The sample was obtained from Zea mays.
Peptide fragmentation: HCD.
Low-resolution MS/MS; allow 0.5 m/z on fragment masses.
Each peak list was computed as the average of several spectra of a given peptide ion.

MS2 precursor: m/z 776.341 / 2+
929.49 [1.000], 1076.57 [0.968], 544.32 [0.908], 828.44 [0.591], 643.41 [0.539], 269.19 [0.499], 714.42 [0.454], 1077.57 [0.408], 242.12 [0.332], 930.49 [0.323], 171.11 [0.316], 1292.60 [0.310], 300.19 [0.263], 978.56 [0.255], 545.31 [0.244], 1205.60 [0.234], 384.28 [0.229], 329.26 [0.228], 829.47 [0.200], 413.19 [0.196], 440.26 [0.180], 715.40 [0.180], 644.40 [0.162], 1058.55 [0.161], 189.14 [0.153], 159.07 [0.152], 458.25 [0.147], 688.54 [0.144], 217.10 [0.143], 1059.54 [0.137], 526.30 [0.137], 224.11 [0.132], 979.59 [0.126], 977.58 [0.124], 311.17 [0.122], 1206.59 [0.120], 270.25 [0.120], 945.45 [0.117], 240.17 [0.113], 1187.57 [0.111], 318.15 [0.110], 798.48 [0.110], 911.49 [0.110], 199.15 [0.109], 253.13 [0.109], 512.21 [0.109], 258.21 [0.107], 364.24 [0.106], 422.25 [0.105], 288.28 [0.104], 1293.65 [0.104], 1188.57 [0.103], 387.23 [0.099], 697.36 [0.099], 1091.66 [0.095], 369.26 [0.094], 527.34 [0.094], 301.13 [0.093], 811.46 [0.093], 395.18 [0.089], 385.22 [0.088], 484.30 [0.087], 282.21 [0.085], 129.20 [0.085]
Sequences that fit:
1. ASTSEFTNAVC(+57.02)DHI - 99%
PTMs: carbamidomethylation on C11
Formula: C64H98N18O25S
Matched intensity: 66%
Cleavages seen: 11 of 13
Order not shown by the fragments: A1-S2, H13-I14
Fragment ions:
m/z 929.49: y8
m/z 1076.57: y9
m/z 544.32: y4
m/z 828.44: y7
m/z 643.41: y5
m/z 269.19: y2
m/z 714.42: y6
m/z 1077.57: y9 13C
m/z 242.12: b3-H2O
m/z 930.49: y8 13C
m/z 1292.60: y11
m/z 545.31: y4 13C
m/z 1205.60: y10
m/z 384.28: y3
m/z 329.26: b4-H2O
m/z 829.47: y7 13C
m/z 715.40: y6 13C
m/z 644.40: y5 13C
m/z 1058.55: y9-H2O
m/z 159.07: b2
m/z 458.25: b5-H2O
m/z 526.30: y4-H2O
m/z 1206.59: y10 13C
m/z 1187.57: y10-H2O
m/z 911.49: y8-H2O
m/z 1293.65: y11 13C
m/z 697.36: y12^2+ or y6-NH3
m/z 811.46: y7-NH3